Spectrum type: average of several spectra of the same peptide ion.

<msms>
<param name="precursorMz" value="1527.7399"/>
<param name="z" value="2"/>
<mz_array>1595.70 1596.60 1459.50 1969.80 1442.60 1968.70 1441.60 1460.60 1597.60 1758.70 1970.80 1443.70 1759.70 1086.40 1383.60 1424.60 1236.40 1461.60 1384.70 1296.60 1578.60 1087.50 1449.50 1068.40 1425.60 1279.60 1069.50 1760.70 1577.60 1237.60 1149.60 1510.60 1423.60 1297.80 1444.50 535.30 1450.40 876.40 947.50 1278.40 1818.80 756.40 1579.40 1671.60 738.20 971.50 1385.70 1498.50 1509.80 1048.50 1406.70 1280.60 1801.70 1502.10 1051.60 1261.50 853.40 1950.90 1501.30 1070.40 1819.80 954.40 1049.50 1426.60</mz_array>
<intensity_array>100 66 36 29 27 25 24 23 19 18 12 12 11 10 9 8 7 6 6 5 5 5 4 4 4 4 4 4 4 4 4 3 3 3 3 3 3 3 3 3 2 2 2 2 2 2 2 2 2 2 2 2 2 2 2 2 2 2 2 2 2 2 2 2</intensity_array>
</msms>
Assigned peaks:
ion	m/z
y4	535.30
b7-H2O	738.20
b7	756.40
b8-NH3	853.40
y7	876.40
y8	947.50
b9-NH3	954.40
b9	971.50
y9	1048.50
y9 isotope	1049.50
b10-H2O	1068.40
b10	1086.40
b10 isotope	1087.50
y10	1149.60
y11	1236.40
y11 isotope	1237.60
b12-H2O	1278.40
b12-NH3	1279.60
b12-NH3 isotope	1280.60
b12	1296.60
y12	1383.60
y12 isotope	1384.70
b13-H2O	1441.60
b13-NH3	1442.60
b13-NH3 isotope	1443.70
b13	1459.50
b13 isotope	1460.60
y13	1498.50
y14-H2O	1577.60
y14-NH3	1578.60
y14-NH3 isotope	1579.40
y14	1595.70
y14 isotope	1596.60
b15	1671.60
y15	1758.70
y15 isotope	1759.70
b16-NH3	1801.70
b16	1818.80
b16 isotope	1819.80
y17-H2O	1950.90
y17	1968.70
y17 isotope	1969.80
Proposed sequence: TQTLQLANTDPLYPDFSTTANNIC[Carbamidomethyl]IDK [0.99]
PTMs: carbamidomethylation on C24
Formula: C132H208N34O47S
Backbone bonds with an ion: 13 of 26
Species: Rattus norvegicus
Order not shown by the fragments: T1-A7, N8-T9, P11-L12, N21-I23, C24-K27

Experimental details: The sample material stems from Rattus norvegicus. Fragmentation: CID. Fragment m/z values are accurate only to about 0.5.